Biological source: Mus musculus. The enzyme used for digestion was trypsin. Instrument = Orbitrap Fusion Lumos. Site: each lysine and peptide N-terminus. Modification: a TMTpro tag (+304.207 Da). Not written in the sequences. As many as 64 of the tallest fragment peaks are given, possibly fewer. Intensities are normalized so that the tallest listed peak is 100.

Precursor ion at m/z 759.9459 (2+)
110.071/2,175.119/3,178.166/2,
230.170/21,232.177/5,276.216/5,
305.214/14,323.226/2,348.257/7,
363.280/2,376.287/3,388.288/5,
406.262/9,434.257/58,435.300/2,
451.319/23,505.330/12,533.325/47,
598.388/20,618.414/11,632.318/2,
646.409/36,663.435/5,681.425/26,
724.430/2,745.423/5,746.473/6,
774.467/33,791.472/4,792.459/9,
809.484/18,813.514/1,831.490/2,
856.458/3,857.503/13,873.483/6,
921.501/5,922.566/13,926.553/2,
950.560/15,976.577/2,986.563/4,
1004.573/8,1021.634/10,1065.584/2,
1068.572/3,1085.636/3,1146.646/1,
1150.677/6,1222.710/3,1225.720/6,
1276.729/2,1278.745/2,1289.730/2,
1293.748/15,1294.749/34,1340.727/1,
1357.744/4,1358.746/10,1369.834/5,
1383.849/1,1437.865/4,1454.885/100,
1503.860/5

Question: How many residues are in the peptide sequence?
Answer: 7 residues long.

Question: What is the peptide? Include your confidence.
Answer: EVIQM[Oxidation]FK [secure]

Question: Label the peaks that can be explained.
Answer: tag ion 305.21, a_1 406.26, b_1 434.26, y_1 451.32, a_2 505.33, b_2 533.33, y_2 598.39, a_3 618.41, b_3 646.41, y_3-CH4SO 681.43, y_3 745.42, a_4 746.47, b_4 774.47, y_4-CH4SO 809.48, y_4-NH3 856.46, b_5-CH4SO 857.50, y_4 873.48, b_5 921.50, y_5-CH4SO 922.57, y_5 986.56, b_6-CH4SO 1004.57, y_6-CH4SO 1021.63, b_6 1068.57, y_6 1085.64

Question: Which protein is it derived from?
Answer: Beta-galactosidase (Glb1, P23780), residues 353 to 359; number of other genes with the same peptide: 2.

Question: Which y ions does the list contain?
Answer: y1, y2, y3, y4, y5 and y6.